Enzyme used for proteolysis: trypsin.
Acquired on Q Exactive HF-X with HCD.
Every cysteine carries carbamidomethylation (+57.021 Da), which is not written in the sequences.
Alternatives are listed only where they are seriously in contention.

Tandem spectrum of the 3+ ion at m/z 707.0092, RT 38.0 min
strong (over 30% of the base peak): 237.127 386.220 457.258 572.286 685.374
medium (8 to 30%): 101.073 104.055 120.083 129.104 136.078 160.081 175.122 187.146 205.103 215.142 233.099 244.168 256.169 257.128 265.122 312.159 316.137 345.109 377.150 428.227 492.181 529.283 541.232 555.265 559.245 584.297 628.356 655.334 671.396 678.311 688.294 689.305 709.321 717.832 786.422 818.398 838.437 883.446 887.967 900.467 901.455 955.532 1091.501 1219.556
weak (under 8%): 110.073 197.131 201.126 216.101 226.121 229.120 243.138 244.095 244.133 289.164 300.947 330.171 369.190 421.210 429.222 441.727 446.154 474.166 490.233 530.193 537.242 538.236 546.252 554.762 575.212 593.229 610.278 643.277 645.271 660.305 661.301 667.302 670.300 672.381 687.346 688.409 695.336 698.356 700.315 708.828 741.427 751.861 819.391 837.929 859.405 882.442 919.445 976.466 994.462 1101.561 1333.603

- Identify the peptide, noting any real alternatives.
  MTTIHAYTGDQNTLDAPNR
Estimated confidence: 0.99
Alternatives: none found

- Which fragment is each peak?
  101.07: Q immonium
104.06: M immonium
110.07: H immonium
136.08: Y immonium
175.12: y1
187.15: internal-TI-CO
197.13: internal-TI-H2O
201.13: internal-LD-CO
205.10: a2
215.14: internal-TI
216.10: internal-NT
229.12: internal-LD
233.10: b2
237.13: internal-YT-CO
244.10: internal-DQ
265.12: internal-YT
289.16: y2
312.16: internal-TLD-H2O
316.14: b3-H2O
330.17: internal-TLD
369.19: y3-NH3
386.22: y3
429.22: b4-H2O
441.73: y8-H2O 2+
457.26: y4
537.24: b10-H2O 2+
546.25: b10 2+
555.27: y5-NH3
572.29: y5
584.30: b5
610.28: b11 2+
655.33: b6
667.30: b12 2+
685.37: y6
708.83: b13-H2O 2+
709.32: b13-NH3 2+
717.83: b13 2+
786.42: y7
818.40: b7
883.45: y8-NH3
900.47: y8
919.45: b8
976.47: b9
1091.50: b10
1219.56: b11
1333.60: b12